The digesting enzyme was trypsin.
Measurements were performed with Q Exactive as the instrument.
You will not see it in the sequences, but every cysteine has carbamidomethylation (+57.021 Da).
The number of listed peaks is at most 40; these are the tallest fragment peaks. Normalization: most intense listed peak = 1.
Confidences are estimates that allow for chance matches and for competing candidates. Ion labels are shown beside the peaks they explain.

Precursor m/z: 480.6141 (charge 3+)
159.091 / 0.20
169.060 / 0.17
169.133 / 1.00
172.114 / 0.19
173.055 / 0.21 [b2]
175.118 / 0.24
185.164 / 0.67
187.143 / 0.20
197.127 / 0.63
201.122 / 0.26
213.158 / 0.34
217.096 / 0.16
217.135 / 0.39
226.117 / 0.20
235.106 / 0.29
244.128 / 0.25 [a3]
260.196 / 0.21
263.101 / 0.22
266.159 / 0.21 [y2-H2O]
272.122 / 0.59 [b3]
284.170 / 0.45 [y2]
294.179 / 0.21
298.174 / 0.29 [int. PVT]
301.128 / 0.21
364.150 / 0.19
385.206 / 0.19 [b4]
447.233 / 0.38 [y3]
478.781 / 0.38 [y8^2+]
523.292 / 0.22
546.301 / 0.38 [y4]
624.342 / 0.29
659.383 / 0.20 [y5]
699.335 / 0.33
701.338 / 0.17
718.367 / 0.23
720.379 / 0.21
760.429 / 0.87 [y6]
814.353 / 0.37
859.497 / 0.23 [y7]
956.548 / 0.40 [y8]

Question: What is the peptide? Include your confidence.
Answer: DGVLVPVTIVYHK [very strong, 99%]

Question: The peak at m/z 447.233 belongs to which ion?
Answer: At m/z 447.233: y3, corresponding to the last 3 residues (YHK), charge 1+.